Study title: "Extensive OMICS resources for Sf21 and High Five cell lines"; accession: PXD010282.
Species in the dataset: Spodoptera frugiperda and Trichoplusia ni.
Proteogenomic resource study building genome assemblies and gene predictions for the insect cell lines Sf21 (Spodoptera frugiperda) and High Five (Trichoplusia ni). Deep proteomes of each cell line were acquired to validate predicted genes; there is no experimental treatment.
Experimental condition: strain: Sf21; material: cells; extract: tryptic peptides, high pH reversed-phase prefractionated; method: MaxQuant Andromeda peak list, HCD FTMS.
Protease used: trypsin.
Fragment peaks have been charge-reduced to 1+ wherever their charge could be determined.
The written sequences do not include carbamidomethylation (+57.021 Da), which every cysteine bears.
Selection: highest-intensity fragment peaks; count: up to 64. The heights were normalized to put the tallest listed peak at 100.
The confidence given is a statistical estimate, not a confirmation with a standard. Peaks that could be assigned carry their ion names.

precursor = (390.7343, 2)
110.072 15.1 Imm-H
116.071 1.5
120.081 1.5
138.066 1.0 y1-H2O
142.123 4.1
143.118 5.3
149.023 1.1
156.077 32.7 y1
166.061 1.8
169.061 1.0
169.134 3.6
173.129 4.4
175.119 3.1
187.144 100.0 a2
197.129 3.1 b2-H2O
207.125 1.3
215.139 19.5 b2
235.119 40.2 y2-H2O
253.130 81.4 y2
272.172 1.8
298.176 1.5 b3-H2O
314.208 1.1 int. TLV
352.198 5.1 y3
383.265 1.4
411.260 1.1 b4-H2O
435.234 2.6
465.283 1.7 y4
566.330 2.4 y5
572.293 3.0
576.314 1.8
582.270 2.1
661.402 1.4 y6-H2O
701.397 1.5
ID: TLTLVPH
Chance of being right: 0.99
Chemical formula: C36H61N9O10
Monoisotopic mass: 779.4541 Da
Precursor error: -0.1 ppm
Intensity explained: 88%
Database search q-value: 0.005
Precursor neutral mass: 779.454 Da
Termini: one end was not made by the enzyme
Order not fixed by the main ion series: T1-L2